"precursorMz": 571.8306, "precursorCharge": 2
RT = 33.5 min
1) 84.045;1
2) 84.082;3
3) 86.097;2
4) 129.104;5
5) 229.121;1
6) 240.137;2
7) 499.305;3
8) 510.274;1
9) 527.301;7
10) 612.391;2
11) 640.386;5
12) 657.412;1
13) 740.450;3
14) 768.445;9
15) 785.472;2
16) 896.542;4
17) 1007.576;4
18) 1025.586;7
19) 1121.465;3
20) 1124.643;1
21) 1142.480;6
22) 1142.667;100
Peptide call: RLQEIQKEV (confidence 99%)
Molecular formula: C49H87N15O16 | Monoisotopic mass: 1141.6455 Da | Intensity explained: 88% | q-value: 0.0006 | Protein match: BAG family molecular chaperone regulator 5 (BAG5, Q9UL15) | Position in protein: 12-20 | Species: Homo sapiens | Measured neutral mass: 1141.647 Da | Order taken from the database: R1-E4
Peak annotations: [(84.045, "immonium E-H2O"), (84.082, "immonium K-NH3"), (86.097, "immonium L/I"), (229.121, "y2-H2O"), (499.305, "a4"), (510.274, "b4-NH3"), (527.301, "b4"), (612.391, "a5"), (640.386, "b5"), (740.450, "a6"), (768.445, "b6"), (896.542, "b7"), (1007.576, "b8-H2O"), (1025.586, "b8"), (1142.667, "precursor")]

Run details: In terms of species, the sample is from Homo sapiens. Experimental condition: run type: fraction series; strain: SK-N-MC expressing HLA-A*02:01; material: cells; health: Ewing sarcoma; treatment: untreated; extract: HLA class I peptides (bb7.2 immunoprecipitation); fraction: 4. Digestion protocol: none (no protease). The peptides were measured on Orbitrap Fusion.